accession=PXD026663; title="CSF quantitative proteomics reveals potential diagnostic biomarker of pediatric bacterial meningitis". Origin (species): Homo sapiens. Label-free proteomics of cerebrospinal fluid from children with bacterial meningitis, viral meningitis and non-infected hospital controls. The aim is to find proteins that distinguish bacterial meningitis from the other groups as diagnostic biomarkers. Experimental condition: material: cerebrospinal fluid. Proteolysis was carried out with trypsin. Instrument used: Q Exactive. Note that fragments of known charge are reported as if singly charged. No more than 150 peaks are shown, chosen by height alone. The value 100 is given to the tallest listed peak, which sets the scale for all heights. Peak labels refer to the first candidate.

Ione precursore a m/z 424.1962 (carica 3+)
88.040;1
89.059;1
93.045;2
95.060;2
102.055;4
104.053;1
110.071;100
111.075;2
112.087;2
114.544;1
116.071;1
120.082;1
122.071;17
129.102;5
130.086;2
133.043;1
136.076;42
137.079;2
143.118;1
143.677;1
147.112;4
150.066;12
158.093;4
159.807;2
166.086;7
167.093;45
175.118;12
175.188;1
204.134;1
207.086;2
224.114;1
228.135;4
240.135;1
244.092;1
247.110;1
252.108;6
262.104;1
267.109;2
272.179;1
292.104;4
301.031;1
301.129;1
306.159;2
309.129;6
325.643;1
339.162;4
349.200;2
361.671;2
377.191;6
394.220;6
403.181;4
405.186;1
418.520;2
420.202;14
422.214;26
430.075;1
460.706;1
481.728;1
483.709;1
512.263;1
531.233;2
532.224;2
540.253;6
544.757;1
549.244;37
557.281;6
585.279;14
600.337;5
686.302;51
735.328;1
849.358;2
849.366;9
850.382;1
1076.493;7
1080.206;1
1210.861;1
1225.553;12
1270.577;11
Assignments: 110.07 = Imm-H; 686.30 = y_5; 167.09 = a_1; 136.08 = Imm-Y; 549.24 = y_4; 422.21 = b_4; 585.28 = b_5; 420.20 = y_3; 175.12 = y_1; 1270.58 = precursor; 849.37 = y_6; 1076.49 = y_9; 394.22 = a_4; 557.28 = a_5; 252.11 = b_2; 309.13 = b_3; 228.14 = int. GGL; 102.06 = Imm-E; 158.09 = y_1-NH3; 531.23 = y_4-H2O; 111.08 = Imm-H isotope; 112.09 = Imm-R-NH3; 361.67 = b_6^2; 306.16 = y_2; 137.08 = Imm-Y isotope; 267.11 = int. HE; 418.52 = precursor-NH3^3; 104.05 = Imm-M; 301.13 = int. YH; 481.73 = y_7^2; 244.09 = int. EN; 224.11 = a_2
Rank 1: [+57.0215]-HGGLYHENMR, 60%; or H[+57.0215]GGLYHENMR, 30%
The peaks do not settle the modification site.
Taxon: Homo sapiens
Measured neutral mass: 1269.567 Da